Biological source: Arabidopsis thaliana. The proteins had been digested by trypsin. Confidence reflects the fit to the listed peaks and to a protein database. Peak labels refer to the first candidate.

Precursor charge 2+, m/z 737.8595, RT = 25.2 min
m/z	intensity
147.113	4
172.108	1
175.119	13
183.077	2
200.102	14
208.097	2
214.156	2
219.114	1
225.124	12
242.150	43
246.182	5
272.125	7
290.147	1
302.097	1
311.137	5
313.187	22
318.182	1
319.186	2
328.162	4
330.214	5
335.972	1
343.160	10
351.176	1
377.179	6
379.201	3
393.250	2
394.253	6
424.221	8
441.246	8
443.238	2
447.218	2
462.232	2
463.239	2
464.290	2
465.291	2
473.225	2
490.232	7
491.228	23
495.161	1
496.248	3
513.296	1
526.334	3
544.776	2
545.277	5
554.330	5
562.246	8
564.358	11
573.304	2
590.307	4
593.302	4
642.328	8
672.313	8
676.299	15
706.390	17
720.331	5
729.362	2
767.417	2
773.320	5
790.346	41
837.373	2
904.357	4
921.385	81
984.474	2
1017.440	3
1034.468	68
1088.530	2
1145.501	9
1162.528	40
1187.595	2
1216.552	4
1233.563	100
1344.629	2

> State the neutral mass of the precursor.
In daltons, 1473.704, from (m/z − 1.00728) × 2.

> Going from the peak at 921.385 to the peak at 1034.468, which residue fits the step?
The step is 113.083; leucine or isoleucine (L/I) has residue mass 113.084 and matches it.

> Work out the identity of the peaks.
172.11 (int. QA-CO), 175.12 (y1), 200.10 (int. QA), 214.16 (a2), 225.12 (b2-NH3), 242.15 (b2), 290.15 (y2), 313.19 (b3), 328.16 (int. QAQ), 377.18 (y3), 424.22 (b4-NH3), 441.25 (b4), 526.33 (a5), 554.33 (b5), 672.31 (y12-H2O(2+)), 676.30 (y6), 773.32 (y7-NH3), 790.35 (y7), 904.36 (y8-NH3), 921.39 (y8), 1017.44 (y9-NH3), 1034.47 (y9), 1145.50 (y10-NH3), 1162.53 (y10), 1233.56 (y11)

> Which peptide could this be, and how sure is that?
LQAQLMNNANSDR (0.99)

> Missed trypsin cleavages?
Missed cleavages: none.

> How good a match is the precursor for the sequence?
The m/z calculates to 737.8570, so the error is +3.4 ppm.

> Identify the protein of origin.
Protein FLX-like 2 (FLXL2, Q84TD8), residues 229 to 241; number of other genes with the same peptide: 5.